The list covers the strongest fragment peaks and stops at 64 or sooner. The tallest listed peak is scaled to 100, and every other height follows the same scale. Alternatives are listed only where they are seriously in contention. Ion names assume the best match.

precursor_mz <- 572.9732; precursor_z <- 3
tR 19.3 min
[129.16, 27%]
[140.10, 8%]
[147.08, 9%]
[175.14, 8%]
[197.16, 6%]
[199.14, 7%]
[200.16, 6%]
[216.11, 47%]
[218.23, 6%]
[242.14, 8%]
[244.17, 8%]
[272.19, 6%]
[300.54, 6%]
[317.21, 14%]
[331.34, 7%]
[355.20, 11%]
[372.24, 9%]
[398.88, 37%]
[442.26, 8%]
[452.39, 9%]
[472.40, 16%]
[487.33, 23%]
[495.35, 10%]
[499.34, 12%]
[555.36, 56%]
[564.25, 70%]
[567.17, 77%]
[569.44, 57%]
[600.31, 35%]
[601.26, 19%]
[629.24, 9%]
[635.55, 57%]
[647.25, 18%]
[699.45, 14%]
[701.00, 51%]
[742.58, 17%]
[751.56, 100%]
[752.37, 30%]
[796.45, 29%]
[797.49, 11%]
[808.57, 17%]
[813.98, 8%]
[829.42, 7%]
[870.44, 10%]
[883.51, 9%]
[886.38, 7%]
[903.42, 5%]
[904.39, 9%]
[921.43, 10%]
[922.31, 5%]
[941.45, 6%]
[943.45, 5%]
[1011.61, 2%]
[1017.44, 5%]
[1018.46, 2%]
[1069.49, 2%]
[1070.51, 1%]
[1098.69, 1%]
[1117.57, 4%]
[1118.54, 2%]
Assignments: y1 at 147.08 | y2 at 244.17 | y4 at 487.33 | y5 at 600.31 | y6 at 699.45 | y7 at 796.45 | y7^2+ at 398.88 | y8 at 883.51 | y8^2+ at 442.26 | y9 at 1011.61 | y10 at 1098.69 | y12^2+ at 635.55 | y13^2+ at 701.00 | y14^2+ at 751.56 | y15^2+ at 808.57 | b2 at 216.11 | b3 at 317.21 | b9 at 921.43 | b10 at 1018.46 | b11 at 1117.57 | y1-H2O at 129.16 | y11-H2O^2+ at 569.44 | y14-H2O^2+ at 742.58 | b2-NH3 at 199.14 | b9-H2O at 903.42 | b9-NH3 at 904.39 | b9-H2O^2+ at 452.39 | precursor-H2O^3+ at 567.17 | y7 M+1 at 797.49 | b9 M+1 at 922.31 | b11 M+1 at 1118.54
Leading candidate: TNTMNGSKSPVISRPK
Match confidence: 0.99
Mods: none | Elemental formula: C71H125N23O24S | Monoisotopic mass: 1715.8989 Da | Precursor mass error: -0.6 ppm | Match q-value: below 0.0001 | Protein: Protein enabled homolog (Enah, Q03173) | Position in protein: 732-747 | Organism: Mus musculus | Measured neutral mass: 1715.898 Da | Stretches of unproven order: N5-G6, S13-R14

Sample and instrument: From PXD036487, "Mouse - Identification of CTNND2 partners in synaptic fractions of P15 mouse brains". Taxon: Mus musculus. Brain subcellular fractionation gave CHAPS-solubilised synaptic membranes; co-IP used anti-CTNND2 or IgG cross-linked to protein G magnetic beads; on-bead trypsin/LysC digestion; C18 StageTip desalting; LC-MS/MS on an Orbitrap Fusion. Conditions of this sample: strain: Swiss; material: brain synaptic membrane fraction; time: postnatal day 15. Digestion: trypsin. Data were collected with HCD fragmentation on Orbitrap Fusion. Fragment m/z values are accurate only to about 0.5.